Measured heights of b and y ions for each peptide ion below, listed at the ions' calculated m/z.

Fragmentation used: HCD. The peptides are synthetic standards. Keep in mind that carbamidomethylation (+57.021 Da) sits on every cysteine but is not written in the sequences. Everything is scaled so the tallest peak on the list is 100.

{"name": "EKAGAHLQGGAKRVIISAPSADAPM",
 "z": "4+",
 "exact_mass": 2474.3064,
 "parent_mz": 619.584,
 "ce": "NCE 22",
 "moz": [1079.590, 986.558, 894.516, 743.741, 728.403, 720.062, 681.720, 658.041, 596.680, 318.148, 247.111],
 "y": [3, 2, 3, 67, 2, 52, 3, 2, 2, 4, 100],
 "assignment": ["b22^2", "b20^2", "b18^2", "b23^3", "y14^2", "b22^3", "b21^3", "b20^3", "b18^3", "y3", "y2"]}

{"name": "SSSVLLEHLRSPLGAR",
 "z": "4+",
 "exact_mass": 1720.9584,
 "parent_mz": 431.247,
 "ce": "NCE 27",
 "moz": [774.454, 730.938, 681.404, 624.862, 600.346, 568.320, 545.649, 516.639, 513.314, 503.799, 487.628, 454.605, 436.242, 416.911, 379.216, 378.727, 336.202, 303.178, 175.119, 175.071],
 "y": [1, 8, 100, 64, 2, 36, 7, 18, 2, 17, 10, 34, 2, 8, 2, 3, 3, 2, 2, 14],
 "assignment": ["y14^2", "y13^2", "y12^2", "y11^2", "y6", "y10^2", "y15^3", "y14^3", "y5", "y9^2", "y13^3", "y12^3", "b12^3", "y11^3", "y10^3", "y7^2", "y9^3", "y3", "y1", "b2"]}

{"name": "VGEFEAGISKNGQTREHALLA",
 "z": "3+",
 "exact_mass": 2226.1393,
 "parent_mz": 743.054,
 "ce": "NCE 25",
 "moz": [1064.543, 1013.011, 971.511, 956.469, 920.950, 897.977, 833.455, 797.937, 769.426, 712.884, 633.288, 562.251, 433.208, 286.140, 203.139, 157.097],
 "y": [40, 100, 50, 70, 20, 50, 70, 60, 10, 30, 10, 10, 10, 40, 40, 20],
 "assignment": ["y20^2", "b19^2", "y18^2", "b18^2", "b17^2", "y17^2", "y16^2", "y15^2", "y14^2", "y13^2", "b6", "b5", "b4", "b3", "y2", "b2"]}

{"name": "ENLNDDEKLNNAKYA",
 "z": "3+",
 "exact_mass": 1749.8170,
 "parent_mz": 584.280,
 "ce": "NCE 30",
 "moz": [1165.585, 1050.558, 921.515, 811.394, 793.420, 754.373, 697.831, 680.336, 640.810, 583.296, 566.293, 525.783, 461.261, 452.250, 381.213, 357.177, 340.672, 253.118, 244.093],
 "y": [3, 3, 5, 6, 21, 37, 100, 32, 66, 37, 19, 25, 14, 16, 29, 7, 2, 65, 59],
 "assignment": ["y10", "y9", "y8", "y14^2", "y7", "y13^2", "y12^2", "y6", "y11^2", "y10^2", "y5", "y9^2", "y8^2", "y4", "y3", "b3", "y6^2", "y2", "b2"]}

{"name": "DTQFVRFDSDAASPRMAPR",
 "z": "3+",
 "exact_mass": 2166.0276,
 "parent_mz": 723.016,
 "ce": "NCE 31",
 "moz": [1211.533, 710.836, 579.788, 478.758, 175.119],
 "y": [17, 8, 25, 100, 8],
 "assignment": ["b10", "y13^2", "y11^2", "y9^2", "y1"]}

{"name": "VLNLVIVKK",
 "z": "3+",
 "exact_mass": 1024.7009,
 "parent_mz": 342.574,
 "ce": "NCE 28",
 "moz": [813.556, 699.513, 586.429, 539.355, 487.360, 463.823, 440.287, 407.281, 374.276, 350.260, 327.203, 293.718, 275.208, 244.184, 213.160, 147.113],
 "y": [23, 39, 87, 6, 100, 14, 29, 13, 55, 6, 93, 3, 68, 6, 57, 22],
 "assignment": ["y7", "y6", "y5", "b5", "y4", "y8^2", "b4", "y7^2", "y3", "y6^2", "b3", "y5^2", "y2", "y4^2", "b2", "y1"]}

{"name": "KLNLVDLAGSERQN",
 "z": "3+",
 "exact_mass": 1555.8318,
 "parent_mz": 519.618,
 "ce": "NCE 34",
 "moz": [989.465, 924.551, 874.438, 867.530, 796.493, 761.354, 690.317, 683.409, 648.867, 633.295, 601.312, 568.382, 546.263, 469.313, 417.220, 381.180, 356.229, 345.662, 342.208, 317.151, 284.694, 261.119, 242.186, 133.061],
 "y": [3, 1, 2, 3, 34, 27, 100, 83, 2, 20, 2, 9, 15, 15, 12, 2, 3, 3, 3, 3, 3, 2, 2, 7],
 "assignment": ["y9", "b9", "y8", "b8", "b7", "y7", "y6", "b6", "b12^2", "y5", "y11^2", "b5", "y4", "b4", "y3", "y7^2", "b3", "y6^2", "b6^2", "y5^2", "b5^2", "y2", "b2", "y1"]}

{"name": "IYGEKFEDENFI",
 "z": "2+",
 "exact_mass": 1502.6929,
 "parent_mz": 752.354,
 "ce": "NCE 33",
 "moz": [1390.616, 1372.606, 1227.553, 1225.537, 1111.494, 1041.489, 982.452, 867.425, 738.382, 686.806, 613.272, 556.251, 491.729, 463.219, 393.213, 334.176, 279.170, 277.155, 132.102],
 "y": [7, 6, 21, 100, 66, 7, 45, 35, 35, 7, 3, 7, 3, 28, 4, 28, 100, 72, 32],
 "assignment": ["y11", "b11", "y10", "b10", "b9", "y8", "b8", "b7", "b6", "b11^2", "b10^2", "b9^2", "b8^2", "b4", "y3", "b3", "y2", "b2", "y1"]}

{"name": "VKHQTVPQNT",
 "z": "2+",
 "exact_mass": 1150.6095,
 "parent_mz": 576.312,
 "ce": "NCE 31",
 "moz": [918.516, 693.404, 594.336, 516.783, 459.761, 459.220, 234.108, 228.171, 120.066],
 "y": [21, 100, 11, 26, 19, 92, 20, 11, 8],
 "assignment": ["b8", "b6", "b5", "b9^2", "b8^2", "y4", "y2", "b2", "y1"]}